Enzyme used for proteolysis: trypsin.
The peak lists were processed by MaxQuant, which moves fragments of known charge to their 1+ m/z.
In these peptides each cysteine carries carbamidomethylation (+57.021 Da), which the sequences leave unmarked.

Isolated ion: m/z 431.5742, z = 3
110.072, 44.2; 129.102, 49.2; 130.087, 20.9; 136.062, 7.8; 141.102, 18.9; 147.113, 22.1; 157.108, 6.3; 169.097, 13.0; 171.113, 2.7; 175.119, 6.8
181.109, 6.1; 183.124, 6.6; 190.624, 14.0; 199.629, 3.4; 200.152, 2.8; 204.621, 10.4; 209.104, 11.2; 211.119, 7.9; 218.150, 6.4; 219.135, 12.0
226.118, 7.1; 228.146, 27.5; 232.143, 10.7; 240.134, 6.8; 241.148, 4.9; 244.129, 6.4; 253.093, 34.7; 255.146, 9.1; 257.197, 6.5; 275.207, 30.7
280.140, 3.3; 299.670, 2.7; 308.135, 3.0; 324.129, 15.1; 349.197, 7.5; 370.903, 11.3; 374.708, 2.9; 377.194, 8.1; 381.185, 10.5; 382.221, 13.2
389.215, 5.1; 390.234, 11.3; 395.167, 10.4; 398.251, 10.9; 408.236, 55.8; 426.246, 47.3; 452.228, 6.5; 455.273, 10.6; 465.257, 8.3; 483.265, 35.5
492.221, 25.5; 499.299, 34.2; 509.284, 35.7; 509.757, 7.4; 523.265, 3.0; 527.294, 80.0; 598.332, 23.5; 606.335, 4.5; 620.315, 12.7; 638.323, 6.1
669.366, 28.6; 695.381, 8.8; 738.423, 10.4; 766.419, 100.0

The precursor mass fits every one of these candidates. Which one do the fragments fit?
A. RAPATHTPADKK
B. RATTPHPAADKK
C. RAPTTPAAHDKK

It is C, RAPTTPAAHDKK. b and y ions that find a matching peak: 5 for A, 7 for B and 12 for C.

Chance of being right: 99%
Assignments: 110.07 is imm(H), 129.10 is y1-18, 130.09 is y1-17, 141.10 is internal AP-28, 147.11 is y1, 169.10 is internal AP, 181.11 is internal AH-28, 200.15 is a2, 204.62 is b4-18^2+, 209.10 is internal AH, 211.12 is b2-17, 228.15 is b2, 240.13 is internal PAA, 244.13 is internal DK, 253.09 is internal HD, 255.15 is b5-18^2+, 257.20 is y2-18, 275.21 is y2, 280.14 is internal AAH, 299.67 is y5^2+, 324.13 is internal AHD, 374.71 is b8-18^2+, 377.19 is internal PAAH, 381.19 is internal HDK, 390.23 is y3, 395.17 is internal AAHD, 398.25 is a4, 408.24 is b4-18, 426.25 is b4, 452.23 is internal AHDK, 492.22 is internal PAAHD, 499.30 is a5, 509.28 is b5-18, 509.76 is b10^2+, 527.29 is b5, 598.33 is y5, 606.34 is b6-18, 620.32 is internal PAAHDK, 669.37 is y6, 695.38 is b7, 738.42 is a8, 766.42 is b8